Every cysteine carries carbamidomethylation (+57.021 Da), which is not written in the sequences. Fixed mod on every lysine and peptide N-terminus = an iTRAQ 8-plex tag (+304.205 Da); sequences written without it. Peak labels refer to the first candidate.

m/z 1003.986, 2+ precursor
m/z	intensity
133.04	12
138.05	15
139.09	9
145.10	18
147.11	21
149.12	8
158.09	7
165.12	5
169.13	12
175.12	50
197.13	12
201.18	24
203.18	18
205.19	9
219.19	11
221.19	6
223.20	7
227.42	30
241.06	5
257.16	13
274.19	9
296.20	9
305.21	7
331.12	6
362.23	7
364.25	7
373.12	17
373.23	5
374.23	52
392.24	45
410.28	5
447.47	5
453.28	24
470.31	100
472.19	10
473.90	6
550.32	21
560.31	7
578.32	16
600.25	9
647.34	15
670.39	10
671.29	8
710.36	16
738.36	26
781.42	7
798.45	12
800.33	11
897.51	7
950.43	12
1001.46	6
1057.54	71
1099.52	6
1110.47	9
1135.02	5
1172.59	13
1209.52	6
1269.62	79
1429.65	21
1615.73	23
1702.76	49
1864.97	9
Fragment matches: y4 at 470.31 | y11 at 1269.62 | y9 at 1057.54 | y1 at 175.12 | b1 at 392.24 | b3 at 738.36 | y4-NH3 at 453.28 | y13 at 1615.73 | a2 at 550.32 | y12 at 1429.65 | int. CPD at 373.12 | a3 at 710.36 | b2 at 578.32 | y2-NH3 at 257.16 | y10 at 1172.59 | immonium C(cam) at 133.04 | y7 at 798.45 | b5 at 950.43 | int. PV at 197.13 | int. PV-CO at 169.13 | y6 at 670.39 | int. PDCV at 472.19 | b6 at 1110.47 | int. PDCVQ at 600.25 | y2 at 274.19 | int. PVV at 296.20 | y8 at 897.51 | y7-NH3 at 781.42 | y1-NH3 at 158.09 | b2-H2O at 560.31 | a1 at 364.25 | b7 at 1209.52
Best match: SWCPDCVQAEPVVR
How sure: firm
PTMs: only the fixed ones
Share of listed intensity explained: 64%
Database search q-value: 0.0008
Source protein: Thioredoxin domain-containing protein 17 (TXNDC17, A0A452E8Q5)
Species: Capra hircus
Precursor neutral mass: 2005.957 Da

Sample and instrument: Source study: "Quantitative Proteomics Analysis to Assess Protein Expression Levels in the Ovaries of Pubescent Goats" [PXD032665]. In terms of species, the sample is from Capra hircus. Sample conditions: strain: Anhui white goat; material: ovary; itraq mix: prepubertal and pubertal ovaries. Digestion enzyme: trypsin. Acquired on Q Exactive HF.